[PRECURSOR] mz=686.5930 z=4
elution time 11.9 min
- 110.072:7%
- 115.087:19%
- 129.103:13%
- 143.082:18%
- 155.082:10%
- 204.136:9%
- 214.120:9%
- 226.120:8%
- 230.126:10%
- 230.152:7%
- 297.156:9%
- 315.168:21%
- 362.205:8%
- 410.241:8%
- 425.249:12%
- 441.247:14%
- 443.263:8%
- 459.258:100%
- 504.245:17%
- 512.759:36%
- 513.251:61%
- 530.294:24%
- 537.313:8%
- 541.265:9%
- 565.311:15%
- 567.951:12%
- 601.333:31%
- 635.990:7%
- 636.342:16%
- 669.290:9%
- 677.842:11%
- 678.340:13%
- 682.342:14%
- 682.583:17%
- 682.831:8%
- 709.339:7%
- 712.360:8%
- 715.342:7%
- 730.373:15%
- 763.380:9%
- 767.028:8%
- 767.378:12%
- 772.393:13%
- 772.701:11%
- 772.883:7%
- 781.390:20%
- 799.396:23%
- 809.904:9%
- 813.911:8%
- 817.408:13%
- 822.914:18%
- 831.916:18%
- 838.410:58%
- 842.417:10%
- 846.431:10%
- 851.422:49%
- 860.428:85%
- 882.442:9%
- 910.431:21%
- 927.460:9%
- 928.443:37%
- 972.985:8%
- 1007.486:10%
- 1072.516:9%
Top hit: AAATLHASDIRHESTTGPQS(-h2o)EAAPGTGK
Posterior probability: 80%
Runners-up: AAATLHASDIRHESTTGPQSE(-h2o)AAPGTGK (prob. 5%)
From protein: Iron-sulfur cluster carrier protein (DVU_2109, Q72A88) | Taxon: Nitratidesulfovibrio vulgaris
Annotated peaks for the leading candidate:
  110.072 Imm-H
  115.087 a2
  129.103 y1-H2O
  143.082 b2
  155.082 int GP
  204.136 y2
  214.120 b3
  226.120 int PQ
  297.156 b4-H2O
  315.168 b4
  362.205 y4
  410.241 b5-H2O
  441.247 y5-H2O
  459.258 y5
  504.245 y11-NH3(2+)
  512.759 y11(2+)
  530.294 y6
  537.313 a6
  541.265 y12(2+)
  565.311 b6
  601.333 y7
  635.990 y19(3+)
  636.342 b7
  678.340 b13-H2O(2+)
  682.342 precursor-NH3(4+)
  712.360 y8-H2O
  730.373 y8
  772.393 b15-H2O(2+)
  772.701 y23(3+)
  772.883 b15-NH3(2+)
  781.390 b15(2+)
  799.396 y9
  822.914 b16-H2O(2+)
  831.916 b16(2+)
  838.410 b9
  851.422 b17-H2O(2+)
  860.428 b17(2+)
  910.431 y10-NH3
  927.460 y10
  972.985 b19(2+)
  1007.486 b20(2+)

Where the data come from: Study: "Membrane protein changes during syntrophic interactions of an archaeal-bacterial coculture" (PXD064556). The study's record names Nitratidesulfovibrio vulgaris str. Hildenborough and Methanococcus maripaludis S2. The sample: material: whole cells; medium: CCMA medium, anaerobic, 37 °C; time: stationary phase. The digesting enzyme was trypsin. MS instrument: Orbitrap Exploris 480 | fragmentation: HCD.